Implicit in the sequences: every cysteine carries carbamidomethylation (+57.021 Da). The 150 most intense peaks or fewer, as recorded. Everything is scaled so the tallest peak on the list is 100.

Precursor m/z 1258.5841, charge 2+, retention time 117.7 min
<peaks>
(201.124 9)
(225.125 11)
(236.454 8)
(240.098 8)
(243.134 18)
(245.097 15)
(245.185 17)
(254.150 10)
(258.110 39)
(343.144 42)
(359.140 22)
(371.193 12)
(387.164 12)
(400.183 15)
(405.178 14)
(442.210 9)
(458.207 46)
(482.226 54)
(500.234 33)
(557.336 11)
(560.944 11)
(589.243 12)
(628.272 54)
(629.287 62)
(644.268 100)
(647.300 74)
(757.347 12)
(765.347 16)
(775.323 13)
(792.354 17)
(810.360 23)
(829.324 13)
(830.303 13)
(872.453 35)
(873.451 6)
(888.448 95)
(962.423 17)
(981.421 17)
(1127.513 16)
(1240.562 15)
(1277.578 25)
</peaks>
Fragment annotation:
ion	m/z
y2 +LI	245.185
y8	872.453
y11 +EEM(ox)	1277.578
b2 +EI	243.134
b4 +EQ	500.234
b5 +F	647.300
b6 +Y	810.360
b2-H2O	225.125
b4-H2O	482.226
b5-H2O	629.287
b6-H2O	792.354
b8-NH3	981.421
internal-PMN	343.144
internal-IEQ	371.193
internal-EQF-H2O	387.164
internal-NVAD	400.183
internal-EQF	405.178
internal-PMNV	442.210
internal-PMNVAD	628.272
y8 13C	873.451
Best hit: EIEQFYSTQIEEM(ox)PMNVADLI
Confidence: 45%
Competing matches: EIEQFYSTQIEEMPM(ox)NVADLI, 45%
Positional isomers that this scan does not fully resolve.
Precursor neutral mass: 2515.154 Da

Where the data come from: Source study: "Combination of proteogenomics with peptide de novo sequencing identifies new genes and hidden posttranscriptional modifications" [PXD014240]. Organism: Sordaria macrospora. Experimental condition: strain: R19027 (wild type); genotype: wild type; genome: PRJNA391581; material: mycelium; time: 7 days; medium: BMM liquid medium; method: trypsin digestion, pH 8. Protease used: trypsin.